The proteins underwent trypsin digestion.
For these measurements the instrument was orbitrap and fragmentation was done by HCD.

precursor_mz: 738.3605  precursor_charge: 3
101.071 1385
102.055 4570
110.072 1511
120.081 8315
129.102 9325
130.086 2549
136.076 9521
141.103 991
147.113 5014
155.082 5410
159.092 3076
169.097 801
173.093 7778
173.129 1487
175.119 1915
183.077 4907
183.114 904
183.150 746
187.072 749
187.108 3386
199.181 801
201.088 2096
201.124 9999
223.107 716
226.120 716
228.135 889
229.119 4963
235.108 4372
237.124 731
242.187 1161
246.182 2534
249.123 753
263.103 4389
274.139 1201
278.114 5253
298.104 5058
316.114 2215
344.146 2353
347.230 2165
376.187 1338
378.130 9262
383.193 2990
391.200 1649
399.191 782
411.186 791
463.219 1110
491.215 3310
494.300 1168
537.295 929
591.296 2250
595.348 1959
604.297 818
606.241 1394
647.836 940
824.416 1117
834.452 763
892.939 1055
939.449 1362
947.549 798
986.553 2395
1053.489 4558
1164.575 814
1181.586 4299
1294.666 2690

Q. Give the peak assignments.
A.
y1 +K 147.113
y2 +V 246.182
y3 +T 347.230
y4 +F 494.300
y5 +T 595.348
y7 +ND 824.416
y8 +D 939.449
y9 +N 1053.489
y10 +K 1181.586
y10²⁺ 591.296
y11 +I 1294.666
y11²⁺ 647.836
y15²⁺ 892.939
b2 +EA 201.088
b3 +D 316.114
y1-H2O 129.102
y1-NH3 130.086
b2-H2O 183.077
b3-H2O 298.104
b4-H2O 411.186
a1 102.055
a2 173.093
int DID 344.146
int IDF 376.187
int DFD 378.130
int DIDF 491.215
imm(F) 120.081

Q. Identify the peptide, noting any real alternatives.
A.
#1 EADIDFDIIKNDNDTFTVK	99%

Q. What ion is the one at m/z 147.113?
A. The identity of the m/z 147.113 peak is y1: the last residue (K), charge 1+.